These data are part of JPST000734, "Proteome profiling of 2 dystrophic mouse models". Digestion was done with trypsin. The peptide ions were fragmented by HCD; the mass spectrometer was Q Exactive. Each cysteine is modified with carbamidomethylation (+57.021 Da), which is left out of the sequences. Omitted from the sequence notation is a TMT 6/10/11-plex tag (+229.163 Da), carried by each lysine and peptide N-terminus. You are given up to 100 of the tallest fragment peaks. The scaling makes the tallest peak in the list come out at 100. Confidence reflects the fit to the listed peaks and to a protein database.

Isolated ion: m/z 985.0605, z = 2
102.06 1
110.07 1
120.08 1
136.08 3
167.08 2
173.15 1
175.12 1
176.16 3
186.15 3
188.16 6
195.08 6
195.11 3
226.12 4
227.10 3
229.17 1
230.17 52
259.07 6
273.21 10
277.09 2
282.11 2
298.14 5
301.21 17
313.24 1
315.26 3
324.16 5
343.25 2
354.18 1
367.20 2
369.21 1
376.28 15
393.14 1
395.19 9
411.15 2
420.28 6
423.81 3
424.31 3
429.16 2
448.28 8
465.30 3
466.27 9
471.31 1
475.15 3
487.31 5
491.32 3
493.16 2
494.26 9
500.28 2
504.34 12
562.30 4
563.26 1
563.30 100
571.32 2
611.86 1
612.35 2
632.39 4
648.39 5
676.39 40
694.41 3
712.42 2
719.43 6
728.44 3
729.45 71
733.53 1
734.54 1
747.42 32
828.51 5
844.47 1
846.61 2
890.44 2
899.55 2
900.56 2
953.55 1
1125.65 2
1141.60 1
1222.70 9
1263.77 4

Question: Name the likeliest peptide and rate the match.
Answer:
  AFDLAPPEAVPQQK, 99%

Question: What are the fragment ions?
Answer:
- 102.06: immonium E
- 120.08: immonium F
- 195.11: internal PP
- 226.12: internal PQ
- 227.10: internal PE
- 230.17: cleaved tag
- 273.21: a1
- 298.14: internal PEA
- 301.21: b1
- 324.16: internal PPE
- 354.18: internal PQQ
- 376.28: y1
- 395.19: internal APPE
- 420.28: a2
- 448.28: b2
- 487.31: y2-NH3
- 494.26: internal PPEAV
- 504.34: y2
- 563.30: b3
- 611.86: y9++
- 632.39: y3
- 648.39: a4
- 676.39: b4
- 712.42: y4-NH3
- 719.43: a5
- 729.45: y4
- 747.42: b5
- 828.51: y5
- 844.47: b6
- 899.55: y6
- 900.56: y6 iso1
- 1125.65: y8
- 1141.60: b9
- 1222.70: y9

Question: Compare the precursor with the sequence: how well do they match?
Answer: Compared with the calculated m/z (985.0616), the error amounts to -1.1 ppm.

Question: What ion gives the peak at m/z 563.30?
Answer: m/z 563.30 is assigned as b3, that is, the first 3 residues (AFD), charge 1+.

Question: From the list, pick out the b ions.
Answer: b1, b2, b3, b4, b5, b6 and b9.

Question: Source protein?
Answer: Phosphopentomutase (Pgm2, Q7TSV4), residues 277 to 290.